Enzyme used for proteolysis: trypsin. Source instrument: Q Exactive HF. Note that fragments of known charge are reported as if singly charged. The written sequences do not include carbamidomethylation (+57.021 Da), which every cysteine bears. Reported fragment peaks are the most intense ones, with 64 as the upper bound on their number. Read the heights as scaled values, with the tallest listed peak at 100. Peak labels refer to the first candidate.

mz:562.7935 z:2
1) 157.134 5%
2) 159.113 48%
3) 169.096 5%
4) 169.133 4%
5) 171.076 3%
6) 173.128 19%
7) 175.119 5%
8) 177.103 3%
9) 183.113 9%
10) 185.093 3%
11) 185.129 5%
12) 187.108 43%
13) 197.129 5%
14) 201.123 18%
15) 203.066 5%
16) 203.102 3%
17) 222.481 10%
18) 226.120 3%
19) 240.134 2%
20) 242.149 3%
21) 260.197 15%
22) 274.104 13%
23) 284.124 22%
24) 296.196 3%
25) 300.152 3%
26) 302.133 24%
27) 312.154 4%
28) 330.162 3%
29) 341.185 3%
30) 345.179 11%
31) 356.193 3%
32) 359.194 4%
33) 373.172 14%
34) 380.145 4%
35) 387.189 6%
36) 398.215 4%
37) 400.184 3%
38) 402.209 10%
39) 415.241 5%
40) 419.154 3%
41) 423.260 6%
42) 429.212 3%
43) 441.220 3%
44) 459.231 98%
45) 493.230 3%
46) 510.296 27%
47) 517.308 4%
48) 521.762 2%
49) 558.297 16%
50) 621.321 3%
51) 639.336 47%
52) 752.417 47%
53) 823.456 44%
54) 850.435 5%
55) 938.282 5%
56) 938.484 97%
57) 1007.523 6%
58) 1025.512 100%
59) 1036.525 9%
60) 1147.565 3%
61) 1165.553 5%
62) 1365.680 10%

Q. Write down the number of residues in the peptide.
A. The peptide is 10 residues long.

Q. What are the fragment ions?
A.
ion	m/z
y9	1025.512
y8	938.484
a2	159.113
y5	639.336
y6	752.417
y7	823.456
b2	187.108
y4	510.296
b3	302.133
b3-H2O	284.124
y2	260.197
b4	373.172
int SDA	274.104
a4	345.179
y3	423.260
int SDAI	387.189
int AI-CO	157.134
int SD	203.066
int AI	185.129
b2-H2O	169.096
int ESY	380.145
y5-H2O	621.321
int IESY	493.230

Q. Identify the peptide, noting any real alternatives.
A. VSDAIESYIK
Match confidence: 0.99

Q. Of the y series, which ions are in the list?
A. y2, y3, y4, y5, y6, y7, y8 and y9.

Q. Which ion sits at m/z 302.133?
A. You are looking at b3 at m/z 302.133, which corresponds to the first 3 residues (VSD), charge 1+.

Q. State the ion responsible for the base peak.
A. The peak at m/z 1025.512 is the ion y9, which here means the last 9 residues (SDAIESYIK), charge 1+.